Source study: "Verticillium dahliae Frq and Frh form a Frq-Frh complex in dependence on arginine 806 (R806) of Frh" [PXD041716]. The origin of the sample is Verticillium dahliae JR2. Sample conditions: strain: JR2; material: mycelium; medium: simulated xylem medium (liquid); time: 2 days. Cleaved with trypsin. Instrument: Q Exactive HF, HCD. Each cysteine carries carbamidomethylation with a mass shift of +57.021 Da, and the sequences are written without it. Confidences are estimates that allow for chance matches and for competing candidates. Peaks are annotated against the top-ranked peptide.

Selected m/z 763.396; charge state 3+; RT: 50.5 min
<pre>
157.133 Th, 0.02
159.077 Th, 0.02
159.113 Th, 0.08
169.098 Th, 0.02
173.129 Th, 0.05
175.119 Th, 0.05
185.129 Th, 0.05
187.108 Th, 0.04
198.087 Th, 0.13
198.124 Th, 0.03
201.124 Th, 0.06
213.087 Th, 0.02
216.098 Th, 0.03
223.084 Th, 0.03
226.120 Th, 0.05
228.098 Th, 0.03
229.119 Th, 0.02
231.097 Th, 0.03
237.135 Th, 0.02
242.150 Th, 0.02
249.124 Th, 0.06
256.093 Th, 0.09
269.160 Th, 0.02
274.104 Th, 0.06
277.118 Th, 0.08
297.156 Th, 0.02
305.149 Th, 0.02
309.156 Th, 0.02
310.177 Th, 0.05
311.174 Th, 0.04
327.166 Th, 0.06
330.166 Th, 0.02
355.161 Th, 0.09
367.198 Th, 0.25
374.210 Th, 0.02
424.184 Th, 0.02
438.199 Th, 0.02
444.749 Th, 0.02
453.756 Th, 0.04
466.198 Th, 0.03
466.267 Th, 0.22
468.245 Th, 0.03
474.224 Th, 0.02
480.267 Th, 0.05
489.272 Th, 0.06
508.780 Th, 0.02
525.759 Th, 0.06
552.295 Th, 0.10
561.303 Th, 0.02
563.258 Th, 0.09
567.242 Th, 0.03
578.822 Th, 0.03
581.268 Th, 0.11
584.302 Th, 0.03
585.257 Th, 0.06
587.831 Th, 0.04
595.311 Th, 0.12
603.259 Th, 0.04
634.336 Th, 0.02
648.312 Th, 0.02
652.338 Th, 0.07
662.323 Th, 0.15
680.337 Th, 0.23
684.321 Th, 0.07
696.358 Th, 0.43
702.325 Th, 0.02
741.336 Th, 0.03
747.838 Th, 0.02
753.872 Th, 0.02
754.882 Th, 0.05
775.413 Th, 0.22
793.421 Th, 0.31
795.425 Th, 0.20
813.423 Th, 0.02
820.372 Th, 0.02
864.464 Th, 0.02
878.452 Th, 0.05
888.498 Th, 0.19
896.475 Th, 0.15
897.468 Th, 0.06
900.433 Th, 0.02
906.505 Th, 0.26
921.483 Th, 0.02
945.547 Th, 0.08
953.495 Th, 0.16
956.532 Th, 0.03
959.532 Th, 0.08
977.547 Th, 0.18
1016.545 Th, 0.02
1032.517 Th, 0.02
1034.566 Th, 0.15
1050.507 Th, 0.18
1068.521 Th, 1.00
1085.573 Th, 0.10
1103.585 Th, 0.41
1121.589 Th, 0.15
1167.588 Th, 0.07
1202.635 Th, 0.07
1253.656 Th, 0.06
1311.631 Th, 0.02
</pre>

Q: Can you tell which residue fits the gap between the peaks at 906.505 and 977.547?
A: Spacing 71.042 -> alanine (A), residue mass 71.037.

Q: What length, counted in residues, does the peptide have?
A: 23 residues.

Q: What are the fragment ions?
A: LA-CO internal at 157.133, a2 at 159.077, SV-CO internal at 159.113, SV-H2O internal at 169.098, TV-CO internal at 173.129, LA internal at 185.129, SV internal at 187.108, GTG-H2O internal at 198.087, TV internal at 201.124, TE-H2O internal at 213.087, GTG internal at 216.098, EV internal at 229.119, TE internal at 231.097, VH internal at 237.135, LAG internal at 242.150, N[+0.9840]GT-H2O internal at 256.093, N[+0.9840]GT internal at 274.104, y2 at 310.177, VTE internal at 330.166, y3 at 367.198, b9-H2O^2+ at 444.749, b9^2+ at 453.756, y4 at 466.267, y9-H2O^2+ at 468.245, b10-H2O^2+ at 480.267, b10^2+ at 489.272, b11-H2O^2+ at 508.780, y10-H2O^2+ at 525.759, b12-H2O^2+ at 552.295, b12^2+ at 561.303, b6-H2O at 563.258, b6 at 581.268, y11^2+ at 584.302, y5 at 595.311, a7 at 652.338, b7-H2O at 662.323, b7 at 680.337, y6 at 696.358, b8-H2O at 775.413, b8 at 793.421, y7 at 795.425, b9-H2O at 888.498, y8 at 896.475, b9 at 906.505, y9 at 953.495, b10-H2O at 959.532, b10 at 977.547, b11-H2O at 1016.545, b11 at 1034.566, y10-H2O at 1050.507, y10 at 1068.521, b12-H2O at 1103.585, b12 at 1121.589, y11 at 1167.588

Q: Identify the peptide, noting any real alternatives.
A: EGTGVHVILAGSVN[+0.9840]GTVTEVGYK 98%

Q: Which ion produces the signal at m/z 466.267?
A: Peak m/z 466.267 -> y4: the last 4 residues (VGYK), charge 1+.

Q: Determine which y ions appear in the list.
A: y2, y3, y4, y5, y6, y7, y8, y9, y10 and y11.

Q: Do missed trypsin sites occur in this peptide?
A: Count: 0.

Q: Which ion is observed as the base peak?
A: m/z 1068.521 represents y10, namely the last 10 residues (NGTVTEVGYK), charge 1+.